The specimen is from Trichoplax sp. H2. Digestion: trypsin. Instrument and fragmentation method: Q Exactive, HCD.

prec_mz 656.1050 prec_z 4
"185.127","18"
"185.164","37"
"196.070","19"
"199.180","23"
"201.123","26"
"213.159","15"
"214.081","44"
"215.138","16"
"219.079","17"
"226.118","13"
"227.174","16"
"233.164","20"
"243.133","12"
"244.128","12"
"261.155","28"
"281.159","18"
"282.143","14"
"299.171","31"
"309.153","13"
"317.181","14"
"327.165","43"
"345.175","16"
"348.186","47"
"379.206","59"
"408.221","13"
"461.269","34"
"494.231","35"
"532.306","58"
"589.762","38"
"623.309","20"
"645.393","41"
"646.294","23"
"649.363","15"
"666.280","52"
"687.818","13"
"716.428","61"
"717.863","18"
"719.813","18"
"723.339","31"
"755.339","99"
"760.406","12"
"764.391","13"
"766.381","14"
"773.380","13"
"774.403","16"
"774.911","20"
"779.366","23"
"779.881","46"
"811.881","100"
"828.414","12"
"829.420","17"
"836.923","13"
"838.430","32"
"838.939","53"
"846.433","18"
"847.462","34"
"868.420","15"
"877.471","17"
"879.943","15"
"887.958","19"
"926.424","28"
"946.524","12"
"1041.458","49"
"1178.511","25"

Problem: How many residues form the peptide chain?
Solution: 24 amino acid residues.

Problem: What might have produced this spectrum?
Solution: IVSGHEPEKTNELLQVMALAISNK, almost certain, 99%

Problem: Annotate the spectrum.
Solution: 185.164: a2; 213.159: b2; 244.128: y2-17; 261.155: y2; 348.186: y3; 461.269: y4; 532.306: y5; 623.309: b6; 645.393: y6; 716.428: y7; 717.863: b13^2; 774.403: b14^2; 774.911: b14^2 13C; 829.420: b15-18^2; 838.430: b15^2; 838.939: b15^2 13C; 847.462: y8; 887.958: b16^2; 946.524: y9
Likely interfering peptide: GSSIIAM[+15.9949]LHDFLGDDGFR, charge 3, m/z 656.32; its peaks: 345.175: b4; 379.206: y3; 494.231: y4; 666.280: y6; 779.366: y7; 1041.458: y9; 1178.511: y10